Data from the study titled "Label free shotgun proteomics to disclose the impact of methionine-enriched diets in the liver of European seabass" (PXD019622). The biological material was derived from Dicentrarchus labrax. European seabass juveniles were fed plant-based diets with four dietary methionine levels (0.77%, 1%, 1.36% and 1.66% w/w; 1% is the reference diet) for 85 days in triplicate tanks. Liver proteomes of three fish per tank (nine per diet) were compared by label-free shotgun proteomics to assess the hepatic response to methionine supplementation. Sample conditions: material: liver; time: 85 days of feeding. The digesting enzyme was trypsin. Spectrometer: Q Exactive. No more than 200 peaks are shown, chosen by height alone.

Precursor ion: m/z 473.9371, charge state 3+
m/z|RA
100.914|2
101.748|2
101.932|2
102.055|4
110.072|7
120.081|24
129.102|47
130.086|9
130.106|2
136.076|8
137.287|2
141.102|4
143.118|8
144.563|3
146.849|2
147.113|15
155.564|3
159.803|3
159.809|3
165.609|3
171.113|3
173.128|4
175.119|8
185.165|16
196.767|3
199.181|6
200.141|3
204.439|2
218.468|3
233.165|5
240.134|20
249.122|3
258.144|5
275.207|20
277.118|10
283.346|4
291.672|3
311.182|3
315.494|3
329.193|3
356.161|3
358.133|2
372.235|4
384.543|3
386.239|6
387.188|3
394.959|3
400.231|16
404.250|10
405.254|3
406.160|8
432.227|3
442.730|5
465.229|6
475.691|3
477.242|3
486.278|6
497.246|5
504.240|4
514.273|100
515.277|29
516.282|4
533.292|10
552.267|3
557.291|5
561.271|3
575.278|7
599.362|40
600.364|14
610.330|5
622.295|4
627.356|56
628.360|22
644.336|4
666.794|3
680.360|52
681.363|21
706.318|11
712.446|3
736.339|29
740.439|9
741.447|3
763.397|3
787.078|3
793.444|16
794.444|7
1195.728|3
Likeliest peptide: RATANIIFEEKK (prob. 0.99)
PTMs: none
Elemental formula: C63H106N18O19
Calculated monoisotopic mass: 1418.7882 Da
Error: +0.9 ppm
Matched intensity: 71%
Cleavages seen: 9 of 11
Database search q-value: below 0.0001
From protein: Receptor expression-enhancing protein (reep5, A0A8C4NXY8)
Position in protein: 182-193
Protein's organism: Dicentrarchus labrax
Residues the ladder does not order: R1-T3
Annotation: 102.055 (Imm-E), 120.081 (Imm-F), 129.102 (y1-H2O), 130.086 (y1-NH3), 130.106 (y1-H2O M+1), 147.113 (y1), 249.122 (internal-FE-CO), 258.144 (y4-H2O++), 275.207 (y2), 277.118 (internal-FE), 311.182 (b3-H2O), 329.193 (b3), 372.235 (a4), 386.239 (y3-H2O), 387.188 (internal-EEK), 400.231 (b4), 404.250 (y3), 405.254 (y3 M+1), 406.160 (internal-FEE), 486.278 (a5), 497.246 (b5-NH3), 514.273 (b5), 515.277 (b5 M+1), 516.282 (b5 M+2), 533.292 (y4), 599.362 (a6), 600.364 (a6 M+1), 610.330 (b6-NH3), 627.356 (b6), 628.360 (b6 M+1), 680.360 (y5), 681.363 (y5 M+1), 712.446 (a7), 740.439 (b7), 741.447 (b7 M+1), 793.444 (y6), 794.444 (y6 M+1)